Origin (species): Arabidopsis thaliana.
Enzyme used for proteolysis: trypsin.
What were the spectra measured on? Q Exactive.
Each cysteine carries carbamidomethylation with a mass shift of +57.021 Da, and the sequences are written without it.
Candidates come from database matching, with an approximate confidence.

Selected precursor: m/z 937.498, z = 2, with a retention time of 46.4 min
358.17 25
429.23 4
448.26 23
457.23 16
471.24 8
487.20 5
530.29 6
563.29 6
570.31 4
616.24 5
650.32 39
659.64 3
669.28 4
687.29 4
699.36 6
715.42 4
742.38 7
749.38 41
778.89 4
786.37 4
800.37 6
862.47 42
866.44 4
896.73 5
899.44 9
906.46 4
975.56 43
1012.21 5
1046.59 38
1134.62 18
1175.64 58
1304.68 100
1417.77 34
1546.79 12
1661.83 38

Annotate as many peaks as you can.
448.26 y4; 457.23 b4; 487.20 int. DELE; 563.29 y5; 570.31 b5; 650.32 y6; 699.36 b6; 749.38 y7; 862.47 y8; 899.44 b8; 975.56 y9; 1046.59 y10; 1175.64 y11; 1304.68 y12; 1417.77 y13; 1546.79 y14; 1661.83 y15

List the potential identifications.
  VLDELEEALLVSDFGPK - near certain

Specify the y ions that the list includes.
y4, y5, y6, y7, y8, y9, y10, y11, y12, y13, y14 and y15.

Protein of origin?
Cell division protein FtsY homolog, chloroplastic (CPFTSY, O80842), residues 96 to 112; it is shared, with other genes numbering 2.

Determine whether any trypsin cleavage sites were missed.
No, none.

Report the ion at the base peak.
m/z 1304.68 corresponds to y12, i.e. the last 12 residues (EEALLVSDFGPK), charge 1+.